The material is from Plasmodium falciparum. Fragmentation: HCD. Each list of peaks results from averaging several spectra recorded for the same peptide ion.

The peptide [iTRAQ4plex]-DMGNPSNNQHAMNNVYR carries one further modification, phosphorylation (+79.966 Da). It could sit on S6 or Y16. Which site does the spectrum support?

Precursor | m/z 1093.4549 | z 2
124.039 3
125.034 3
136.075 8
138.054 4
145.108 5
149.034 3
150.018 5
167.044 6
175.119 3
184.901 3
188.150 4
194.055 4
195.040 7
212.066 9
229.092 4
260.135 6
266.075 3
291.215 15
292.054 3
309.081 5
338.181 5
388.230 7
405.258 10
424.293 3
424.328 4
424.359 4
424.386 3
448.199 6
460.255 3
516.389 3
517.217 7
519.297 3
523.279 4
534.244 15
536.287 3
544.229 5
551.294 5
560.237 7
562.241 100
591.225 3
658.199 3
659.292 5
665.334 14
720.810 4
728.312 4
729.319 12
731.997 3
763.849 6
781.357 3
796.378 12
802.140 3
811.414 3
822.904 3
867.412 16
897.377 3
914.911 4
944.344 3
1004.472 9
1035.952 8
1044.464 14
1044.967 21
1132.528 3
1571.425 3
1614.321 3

Site: S6. Peptide: [iTRAQ4plex]-DMGNPS[Phospho]NNQHAMNNVYR. The site that agrees with y5 at 665.334, y6 at 796.378 and y7 at 867.412 is S6 and not Y16.

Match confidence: high
Peaks accounted for:
imm(Y): 136.075
intact tag: 145.108
y1: 175.119
int. NN: 229.092
b1: 260.135
y2: 338.181
b3: 448.199
a4: 534.244
b4-H2O: 544.229
y4: 551.294
b4: 562.241
b5: 659.292
y5: 665.334
b6-H3PO4: 728.312
y13-H3PO4²⁺: 763.849
y6: 796.378
y7: 867.412
y16-H3PO4²⁺: 914.911
y8: 1004.472
precursor-H3PO4²⁺: 1044.464
precursor-H3PO4²⁺ isotope: 1044.967
y9: 1132.528